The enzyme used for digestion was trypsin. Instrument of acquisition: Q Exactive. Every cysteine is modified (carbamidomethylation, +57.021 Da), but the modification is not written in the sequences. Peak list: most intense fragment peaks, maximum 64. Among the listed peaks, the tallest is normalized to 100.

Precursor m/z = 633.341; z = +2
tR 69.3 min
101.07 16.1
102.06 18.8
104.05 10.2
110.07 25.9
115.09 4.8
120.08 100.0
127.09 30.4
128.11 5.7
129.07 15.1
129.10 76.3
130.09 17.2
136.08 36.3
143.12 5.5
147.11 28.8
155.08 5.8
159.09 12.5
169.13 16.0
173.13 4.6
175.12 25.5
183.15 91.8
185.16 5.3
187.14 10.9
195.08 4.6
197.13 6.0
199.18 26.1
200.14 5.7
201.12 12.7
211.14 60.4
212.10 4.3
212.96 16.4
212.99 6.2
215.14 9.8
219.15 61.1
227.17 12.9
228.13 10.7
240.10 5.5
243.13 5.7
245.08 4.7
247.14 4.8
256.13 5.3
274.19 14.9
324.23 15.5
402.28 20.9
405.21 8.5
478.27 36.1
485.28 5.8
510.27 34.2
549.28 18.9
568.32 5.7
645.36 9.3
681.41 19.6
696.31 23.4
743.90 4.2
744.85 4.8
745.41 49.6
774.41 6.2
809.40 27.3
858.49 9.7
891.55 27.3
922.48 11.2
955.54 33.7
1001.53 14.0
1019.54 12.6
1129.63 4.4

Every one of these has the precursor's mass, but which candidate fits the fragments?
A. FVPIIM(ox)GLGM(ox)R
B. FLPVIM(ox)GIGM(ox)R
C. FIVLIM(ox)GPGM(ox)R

FVPIIM(ox)GLGM(ox)R, choice A.

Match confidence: near certain, 99%
Peak identities: 104.05: imm(M); 120.08: imm(F); 175.12: y1+; 219.15: a2+; 228.13: int. GLG; 247.14: b2+; 324.23: int. PII; 405.21: y7++; 478.27: y9-CH4SO++; 485.28: y5-CH4SO+; 510.27: y9++; 549.28: y5+; 696.31: y6+; 745.41: y7-CH4SO+; 774.41: b7+; 809.40: y7+; 858.49: y8-CH4SO+; 922.48: y8+; 955.54: y9-CH4SO+; 1019.54: y9+